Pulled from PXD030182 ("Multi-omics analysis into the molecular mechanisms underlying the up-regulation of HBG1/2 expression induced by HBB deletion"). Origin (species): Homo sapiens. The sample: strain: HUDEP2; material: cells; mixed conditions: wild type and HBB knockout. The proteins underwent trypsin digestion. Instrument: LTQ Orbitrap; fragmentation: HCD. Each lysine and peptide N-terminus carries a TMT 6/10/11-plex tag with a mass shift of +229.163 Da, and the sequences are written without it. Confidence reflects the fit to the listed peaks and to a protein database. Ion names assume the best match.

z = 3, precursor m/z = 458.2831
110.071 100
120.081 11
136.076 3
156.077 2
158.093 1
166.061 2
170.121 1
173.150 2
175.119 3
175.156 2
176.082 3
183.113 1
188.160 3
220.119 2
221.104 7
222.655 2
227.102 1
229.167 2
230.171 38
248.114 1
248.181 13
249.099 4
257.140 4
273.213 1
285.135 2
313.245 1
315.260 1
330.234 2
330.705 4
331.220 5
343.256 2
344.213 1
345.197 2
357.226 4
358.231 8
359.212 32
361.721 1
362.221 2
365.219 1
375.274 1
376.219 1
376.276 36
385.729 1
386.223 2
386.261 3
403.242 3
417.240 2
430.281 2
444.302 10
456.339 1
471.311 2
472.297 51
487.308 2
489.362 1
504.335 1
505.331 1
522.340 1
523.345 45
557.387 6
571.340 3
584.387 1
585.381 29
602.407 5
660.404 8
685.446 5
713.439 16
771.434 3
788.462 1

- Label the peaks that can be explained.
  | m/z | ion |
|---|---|
| 110.07 | imm(H) |
| 120.08 | imm(F) |
| 230.17 | whole tag |
| 257.14 | int HF-CO |
| 285.14 | int HF |
| 330.71 | y3(2+) |
| 331.22 | a1 |
| 359.21 | b1 |
| 376.28 | y1 |
| 386.22 | y4-NH3(2+) |
| 417.24 | b5-NH3(2+) |
| 444.30 | a2 |
| 472.30 | b2 |
| 505.33 | y2-H2O |
| 523.35 | y2 |
| 557.39 | a3 |
| 585.38 | b3 |
| 660.40 | y3 |
| 685.45 | a4 |
| 713.44 | b4 |
| 771.43 | y4-NH3 |
| 788.46 | y4 |

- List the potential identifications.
  EIIQHFK - 99%

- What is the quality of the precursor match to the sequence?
  m/z calculated: 458.2833. Resulting error: -0.4 ppm.

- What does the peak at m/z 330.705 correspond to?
  Peak m/z 330.705 -> y3(2+): the last 3 residues (HFK), charge 2+.